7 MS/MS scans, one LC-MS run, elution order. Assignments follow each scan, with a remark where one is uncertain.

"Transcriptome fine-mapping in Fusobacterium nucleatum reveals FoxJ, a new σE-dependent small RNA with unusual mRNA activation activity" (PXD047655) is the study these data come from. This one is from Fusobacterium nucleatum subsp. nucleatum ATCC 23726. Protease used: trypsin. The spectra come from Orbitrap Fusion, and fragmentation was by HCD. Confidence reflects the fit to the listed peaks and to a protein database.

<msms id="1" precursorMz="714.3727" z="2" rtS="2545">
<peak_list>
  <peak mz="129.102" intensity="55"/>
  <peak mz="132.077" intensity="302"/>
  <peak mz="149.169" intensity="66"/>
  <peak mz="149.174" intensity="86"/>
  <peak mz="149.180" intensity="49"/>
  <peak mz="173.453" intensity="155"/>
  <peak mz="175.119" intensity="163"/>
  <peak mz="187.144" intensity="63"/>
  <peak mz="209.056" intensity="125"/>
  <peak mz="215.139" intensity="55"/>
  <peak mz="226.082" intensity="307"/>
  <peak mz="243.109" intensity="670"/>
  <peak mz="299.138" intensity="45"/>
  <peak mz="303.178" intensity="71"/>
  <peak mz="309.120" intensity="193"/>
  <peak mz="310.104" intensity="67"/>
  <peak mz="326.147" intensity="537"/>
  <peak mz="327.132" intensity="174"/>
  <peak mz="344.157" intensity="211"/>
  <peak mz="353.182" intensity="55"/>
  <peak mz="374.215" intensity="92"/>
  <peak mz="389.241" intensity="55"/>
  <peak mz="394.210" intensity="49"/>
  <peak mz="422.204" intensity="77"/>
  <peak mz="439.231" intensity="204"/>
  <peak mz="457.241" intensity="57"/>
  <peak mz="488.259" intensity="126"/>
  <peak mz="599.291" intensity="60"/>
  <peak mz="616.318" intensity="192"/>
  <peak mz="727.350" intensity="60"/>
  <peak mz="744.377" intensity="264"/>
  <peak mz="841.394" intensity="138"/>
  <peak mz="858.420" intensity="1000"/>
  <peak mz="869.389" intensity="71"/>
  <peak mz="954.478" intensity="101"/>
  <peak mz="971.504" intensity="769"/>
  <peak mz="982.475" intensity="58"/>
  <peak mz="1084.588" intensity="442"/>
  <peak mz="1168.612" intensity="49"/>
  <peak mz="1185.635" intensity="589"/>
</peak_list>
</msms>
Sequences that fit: not identified

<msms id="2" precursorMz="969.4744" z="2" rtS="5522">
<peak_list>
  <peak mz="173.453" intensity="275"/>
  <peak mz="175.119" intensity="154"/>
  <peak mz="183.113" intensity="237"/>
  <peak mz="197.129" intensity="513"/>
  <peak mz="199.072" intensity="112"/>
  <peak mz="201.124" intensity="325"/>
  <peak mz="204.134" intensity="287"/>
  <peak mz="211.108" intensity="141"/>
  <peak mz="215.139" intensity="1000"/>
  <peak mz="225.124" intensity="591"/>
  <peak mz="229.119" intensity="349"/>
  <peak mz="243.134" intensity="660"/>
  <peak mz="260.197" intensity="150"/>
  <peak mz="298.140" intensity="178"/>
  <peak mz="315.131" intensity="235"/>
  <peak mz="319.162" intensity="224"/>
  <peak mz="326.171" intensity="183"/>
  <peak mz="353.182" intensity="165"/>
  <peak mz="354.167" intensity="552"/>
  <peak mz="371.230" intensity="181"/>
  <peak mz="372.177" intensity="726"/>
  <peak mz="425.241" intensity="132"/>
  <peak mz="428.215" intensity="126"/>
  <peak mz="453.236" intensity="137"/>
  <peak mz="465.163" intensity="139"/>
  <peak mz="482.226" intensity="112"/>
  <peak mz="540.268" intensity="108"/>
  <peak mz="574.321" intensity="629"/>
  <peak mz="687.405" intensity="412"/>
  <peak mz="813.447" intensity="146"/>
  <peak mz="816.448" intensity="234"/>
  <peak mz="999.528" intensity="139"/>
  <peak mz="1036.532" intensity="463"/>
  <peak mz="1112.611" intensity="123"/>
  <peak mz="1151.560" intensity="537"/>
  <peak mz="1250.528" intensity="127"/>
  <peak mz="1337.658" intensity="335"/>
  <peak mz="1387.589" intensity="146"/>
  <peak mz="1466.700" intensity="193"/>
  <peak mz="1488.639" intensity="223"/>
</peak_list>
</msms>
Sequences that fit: not identified
Some peaks fit a peptide that may have been co-isolated: LTREEAIWLVNEYDGK, 2+, precursor 968.49. Ions: 204.134 is y2 | 215.139 is b2 | 319.162 is y3 | 482.226 is y4 | 813.447 is b7 | 999.528 is b8 | 1112.611 is b9

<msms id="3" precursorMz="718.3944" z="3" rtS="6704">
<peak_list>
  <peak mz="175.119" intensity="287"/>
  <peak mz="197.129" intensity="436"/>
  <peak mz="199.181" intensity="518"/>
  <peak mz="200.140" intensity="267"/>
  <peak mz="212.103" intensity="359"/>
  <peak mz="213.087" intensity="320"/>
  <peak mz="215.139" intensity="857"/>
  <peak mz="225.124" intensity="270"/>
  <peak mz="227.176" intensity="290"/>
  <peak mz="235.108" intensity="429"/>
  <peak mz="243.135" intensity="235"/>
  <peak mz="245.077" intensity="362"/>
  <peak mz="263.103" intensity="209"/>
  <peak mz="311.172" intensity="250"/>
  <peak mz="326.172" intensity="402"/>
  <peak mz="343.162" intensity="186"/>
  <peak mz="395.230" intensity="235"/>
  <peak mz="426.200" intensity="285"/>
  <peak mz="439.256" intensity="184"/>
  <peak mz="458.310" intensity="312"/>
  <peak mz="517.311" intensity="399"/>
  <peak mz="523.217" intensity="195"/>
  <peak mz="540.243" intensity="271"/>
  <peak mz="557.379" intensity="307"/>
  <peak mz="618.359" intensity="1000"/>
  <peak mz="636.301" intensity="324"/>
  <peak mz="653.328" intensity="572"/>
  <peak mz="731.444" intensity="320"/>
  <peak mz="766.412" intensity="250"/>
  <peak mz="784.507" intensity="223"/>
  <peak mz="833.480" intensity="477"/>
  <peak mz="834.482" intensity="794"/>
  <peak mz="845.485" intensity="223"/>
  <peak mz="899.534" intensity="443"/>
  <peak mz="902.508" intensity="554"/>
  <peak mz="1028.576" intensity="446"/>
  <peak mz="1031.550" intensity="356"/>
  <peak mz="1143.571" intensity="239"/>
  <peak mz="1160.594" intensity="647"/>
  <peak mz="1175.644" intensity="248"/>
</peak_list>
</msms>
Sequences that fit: unassigned
Some peaks fit a peptide that may have been co-isolated: ILPNVDNLIEEGNLTTQLR, 3+, precursor 718.06. Ions: 175.119 is y1 | 227.176 is b2 | 517.311 is y4 | 618.359 is y5 | 731.444 is y6 | 766.412 is b7 | 845.485 is y7 | 902.508 is y8 | 1031.550 is y9 | 1160.594 is y10

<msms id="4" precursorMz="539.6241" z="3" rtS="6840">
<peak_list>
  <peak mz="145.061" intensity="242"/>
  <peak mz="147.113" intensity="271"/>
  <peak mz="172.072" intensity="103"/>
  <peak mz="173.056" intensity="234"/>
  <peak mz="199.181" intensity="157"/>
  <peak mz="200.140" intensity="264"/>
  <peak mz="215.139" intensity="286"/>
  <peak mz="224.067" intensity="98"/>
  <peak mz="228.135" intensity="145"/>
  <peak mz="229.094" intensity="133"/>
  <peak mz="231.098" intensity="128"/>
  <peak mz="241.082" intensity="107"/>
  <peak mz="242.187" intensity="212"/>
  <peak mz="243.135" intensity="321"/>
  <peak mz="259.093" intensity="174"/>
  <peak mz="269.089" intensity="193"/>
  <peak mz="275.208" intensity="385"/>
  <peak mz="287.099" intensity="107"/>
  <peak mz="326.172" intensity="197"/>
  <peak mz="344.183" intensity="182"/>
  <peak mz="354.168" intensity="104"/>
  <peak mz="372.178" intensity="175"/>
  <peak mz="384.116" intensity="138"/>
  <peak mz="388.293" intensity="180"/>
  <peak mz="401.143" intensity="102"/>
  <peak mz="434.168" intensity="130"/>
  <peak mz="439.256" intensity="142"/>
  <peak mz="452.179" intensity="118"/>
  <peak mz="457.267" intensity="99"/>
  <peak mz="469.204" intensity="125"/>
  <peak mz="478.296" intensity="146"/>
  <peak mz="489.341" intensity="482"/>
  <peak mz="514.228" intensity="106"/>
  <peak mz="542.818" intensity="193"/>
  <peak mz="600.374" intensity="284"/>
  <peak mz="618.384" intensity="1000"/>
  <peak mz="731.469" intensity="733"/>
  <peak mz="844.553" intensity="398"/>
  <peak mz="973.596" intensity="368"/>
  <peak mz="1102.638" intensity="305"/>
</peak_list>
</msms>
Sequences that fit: no reliable match
Some peaks fit a peptide that may have been co-isolated: DGNNLEELIETLKK, 3+, precursor 539.29. Ions: 147.113 is y1 | 173.056 is b2 | 275.208 is y2 | 287.099 is b3 | 388.293 is y3 | 401.143 is b4 | 489.341 is y4 | 514.228 is b5 | 618.384 is y5 | 731.469 is y6 | 844.553 is y7 | 973.596 is y8 | 1102.638 is y9

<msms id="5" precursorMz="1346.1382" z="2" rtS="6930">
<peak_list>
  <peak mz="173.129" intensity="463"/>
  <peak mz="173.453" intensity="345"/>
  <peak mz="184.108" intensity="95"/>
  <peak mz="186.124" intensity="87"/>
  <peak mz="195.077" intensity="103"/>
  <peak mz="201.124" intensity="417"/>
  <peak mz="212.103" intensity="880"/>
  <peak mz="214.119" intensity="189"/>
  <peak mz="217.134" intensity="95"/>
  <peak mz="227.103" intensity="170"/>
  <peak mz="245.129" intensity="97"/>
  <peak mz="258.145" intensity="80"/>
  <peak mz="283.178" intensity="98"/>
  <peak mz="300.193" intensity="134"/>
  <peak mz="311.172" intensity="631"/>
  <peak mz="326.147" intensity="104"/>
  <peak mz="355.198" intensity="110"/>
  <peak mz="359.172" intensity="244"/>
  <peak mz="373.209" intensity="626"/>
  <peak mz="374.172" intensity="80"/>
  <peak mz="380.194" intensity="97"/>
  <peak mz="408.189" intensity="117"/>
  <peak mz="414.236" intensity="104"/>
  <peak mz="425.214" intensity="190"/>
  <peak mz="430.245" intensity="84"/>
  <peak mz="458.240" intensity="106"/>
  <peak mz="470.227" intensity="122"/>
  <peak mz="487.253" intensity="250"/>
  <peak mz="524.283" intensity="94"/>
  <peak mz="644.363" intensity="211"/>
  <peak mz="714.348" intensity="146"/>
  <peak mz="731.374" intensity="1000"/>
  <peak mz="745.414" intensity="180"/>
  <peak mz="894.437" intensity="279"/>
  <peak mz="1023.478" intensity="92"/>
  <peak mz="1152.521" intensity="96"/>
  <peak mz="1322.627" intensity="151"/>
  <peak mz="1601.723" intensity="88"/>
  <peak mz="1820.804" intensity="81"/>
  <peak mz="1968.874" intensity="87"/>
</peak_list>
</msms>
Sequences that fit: {"SIVNPNVFGYYDGLEEYPFNPEK": 0.99}
Precursor error: +2.9 ppm; Matched intensity: 83%; Bond coverage: 11 of 22; Taxon: Fusobacterium nucleatum
Ion assignments: 173.129 is a2 | 184.108 is int NP-CO | 186.124 is int VN-CO | 201.124 is b2 | 212.103 is int NP | 214.119 is int VN | 217.134 is int PF-CO | 227.103 is int PE | 245.129 is int PF | 258.145 is y2-H2O | 300.193 is b3 | 311.172 is int VNP | 326.147 is int NPN | 355.198 is y3-H2O | 359.172 is int PFN | 373.209 is y3 | 408.189 is int YPF | 414.236 is b4 | 425.214 is int VNPN | 458.240 is int PNVF | 470.227 is y4-NH3 | 487.253 is y4 | 714.348 is y6-NH3 | 731.374 is y6 | 894.437 is y7 | 1023.478 is y8 | 1152.521 is y9 | 1322.627 is y11 | 1820.804 is y15

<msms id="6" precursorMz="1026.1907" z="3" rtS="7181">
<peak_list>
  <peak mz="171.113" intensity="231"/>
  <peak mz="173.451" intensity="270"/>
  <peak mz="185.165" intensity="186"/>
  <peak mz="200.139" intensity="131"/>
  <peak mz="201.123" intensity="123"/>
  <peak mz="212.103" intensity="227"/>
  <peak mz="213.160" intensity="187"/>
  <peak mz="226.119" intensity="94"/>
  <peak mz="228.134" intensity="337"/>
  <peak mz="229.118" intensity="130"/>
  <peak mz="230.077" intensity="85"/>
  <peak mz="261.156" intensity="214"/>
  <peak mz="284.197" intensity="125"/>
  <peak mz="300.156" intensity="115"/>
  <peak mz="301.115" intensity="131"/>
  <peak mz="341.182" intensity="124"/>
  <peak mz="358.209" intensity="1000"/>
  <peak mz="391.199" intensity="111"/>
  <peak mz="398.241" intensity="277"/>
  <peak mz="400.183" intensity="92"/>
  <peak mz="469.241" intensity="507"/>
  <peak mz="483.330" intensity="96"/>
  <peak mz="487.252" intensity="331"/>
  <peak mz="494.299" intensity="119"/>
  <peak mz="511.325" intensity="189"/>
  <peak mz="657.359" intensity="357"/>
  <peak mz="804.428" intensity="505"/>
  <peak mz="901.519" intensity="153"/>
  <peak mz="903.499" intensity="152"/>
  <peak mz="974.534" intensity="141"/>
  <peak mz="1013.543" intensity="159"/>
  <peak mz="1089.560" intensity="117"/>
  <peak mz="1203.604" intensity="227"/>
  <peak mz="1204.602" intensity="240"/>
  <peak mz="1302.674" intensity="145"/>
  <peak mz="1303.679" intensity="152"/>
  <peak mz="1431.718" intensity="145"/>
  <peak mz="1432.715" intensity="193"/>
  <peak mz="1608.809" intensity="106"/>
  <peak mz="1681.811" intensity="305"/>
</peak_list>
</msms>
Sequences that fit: no reliable match
Some peaks fit a peptide that may have been co-isolated: AVLNIYNLAGEQTGTVEVNDAVFGIEPNK, 3+, precursor 1025.86. Ions: 171.113 is b2 | 261.156 is y2 | 284.197 is b3 | 358.209 is y3 | 398.241 is b4 | 487.252 is y4 | 511.325 is b5 | 657.359 is y6 | 804.428 is y7 | 901.519 is b8 | 903.499 is y8 | 974.534 is y9 | 1089.560 is y10 | 1203.604 is y11 | 1302.674 is y12 | 1431.718 is y13

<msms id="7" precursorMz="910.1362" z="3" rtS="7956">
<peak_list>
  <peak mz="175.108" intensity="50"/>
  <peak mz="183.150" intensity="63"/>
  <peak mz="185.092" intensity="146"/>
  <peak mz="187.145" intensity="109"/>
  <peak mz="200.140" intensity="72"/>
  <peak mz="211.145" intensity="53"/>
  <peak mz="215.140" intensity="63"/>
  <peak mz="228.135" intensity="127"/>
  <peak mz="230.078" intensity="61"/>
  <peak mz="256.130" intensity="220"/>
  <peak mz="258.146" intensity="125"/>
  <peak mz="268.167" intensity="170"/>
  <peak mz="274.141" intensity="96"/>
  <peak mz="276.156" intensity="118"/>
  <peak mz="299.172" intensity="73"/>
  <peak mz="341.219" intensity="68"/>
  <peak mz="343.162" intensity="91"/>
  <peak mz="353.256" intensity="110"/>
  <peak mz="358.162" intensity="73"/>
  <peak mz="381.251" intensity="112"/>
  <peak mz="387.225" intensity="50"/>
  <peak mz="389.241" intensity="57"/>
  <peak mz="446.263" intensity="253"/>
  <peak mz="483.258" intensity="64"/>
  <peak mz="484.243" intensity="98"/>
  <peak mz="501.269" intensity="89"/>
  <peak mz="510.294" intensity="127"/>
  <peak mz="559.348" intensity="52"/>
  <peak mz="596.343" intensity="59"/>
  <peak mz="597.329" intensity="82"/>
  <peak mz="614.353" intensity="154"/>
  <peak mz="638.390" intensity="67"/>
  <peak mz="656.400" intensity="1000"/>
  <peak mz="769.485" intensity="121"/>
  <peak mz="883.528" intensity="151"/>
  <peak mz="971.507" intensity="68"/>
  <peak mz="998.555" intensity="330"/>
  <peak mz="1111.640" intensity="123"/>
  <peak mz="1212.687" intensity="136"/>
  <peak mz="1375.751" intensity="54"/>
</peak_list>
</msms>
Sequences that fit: unknown
Some peaks fit a peptide that may have been co-isolated: TTALNILEDMSYYTIDNLPLGLEK, 3+, precursor 909.80. Ions: 274.141 is b3 | 276.156 is y2 | 387.225 is b4 | 389.241 is y3 | 446.263 is y4 | 501.269 is b5 | 559.348 is y5 | 614.353 is b6 | 656.400 is y6 | 769.485 is y7 | 883.528 is y8 | 971.507 is b9 | 998.555 is y9 | 1111.640 is y10 | 1212.687 is y11 | 1375.751 is y12